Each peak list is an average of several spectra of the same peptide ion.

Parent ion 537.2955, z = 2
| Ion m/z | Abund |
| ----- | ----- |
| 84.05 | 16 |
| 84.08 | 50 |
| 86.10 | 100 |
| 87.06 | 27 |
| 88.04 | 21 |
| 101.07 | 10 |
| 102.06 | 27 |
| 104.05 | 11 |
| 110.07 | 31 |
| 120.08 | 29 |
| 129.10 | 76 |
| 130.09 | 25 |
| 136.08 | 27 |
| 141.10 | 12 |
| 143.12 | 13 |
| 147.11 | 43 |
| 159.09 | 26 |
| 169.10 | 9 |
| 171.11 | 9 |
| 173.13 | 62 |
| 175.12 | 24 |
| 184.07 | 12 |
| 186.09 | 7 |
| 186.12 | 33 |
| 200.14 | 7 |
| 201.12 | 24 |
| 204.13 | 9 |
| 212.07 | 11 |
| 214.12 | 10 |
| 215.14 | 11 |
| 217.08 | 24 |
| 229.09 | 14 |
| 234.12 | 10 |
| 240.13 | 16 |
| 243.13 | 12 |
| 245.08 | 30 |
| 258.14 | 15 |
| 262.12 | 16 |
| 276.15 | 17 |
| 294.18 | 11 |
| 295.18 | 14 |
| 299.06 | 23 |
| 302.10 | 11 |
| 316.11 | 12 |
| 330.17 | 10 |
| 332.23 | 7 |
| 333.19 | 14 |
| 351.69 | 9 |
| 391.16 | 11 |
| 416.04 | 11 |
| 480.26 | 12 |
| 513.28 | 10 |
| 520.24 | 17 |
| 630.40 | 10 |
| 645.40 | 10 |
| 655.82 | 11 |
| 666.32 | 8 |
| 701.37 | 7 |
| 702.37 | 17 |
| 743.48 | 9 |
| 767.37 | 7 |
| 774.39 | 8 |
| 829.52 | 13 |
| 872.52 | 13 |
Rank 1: DEALDAIAKK - highly likely
Modified residues: none; Chemical formula: C46H80N12O17; Calculated monoisotopic mass: 1072.5764 Da; Intensity explained: 37%; Order not fixed by the main ion series: D1-E2, D5-K9
Labelled peaks:
- 84.05: Imm-E-H2O
- 84.08: Imm-K-NH3
- 86.10: Imm-L/I
- 88.04: a1
- 102.06: Imm-E
- 129.10: y1-H2O
- 130.09: y1-NH3
- 147.11: y1
- 217.08: a2
- 245.08: b2
- 316.11: b3
- 645.40: y6
- 829.52: y8

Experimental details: The sample comes from Escherichia coli. Ions fragmented via HCD.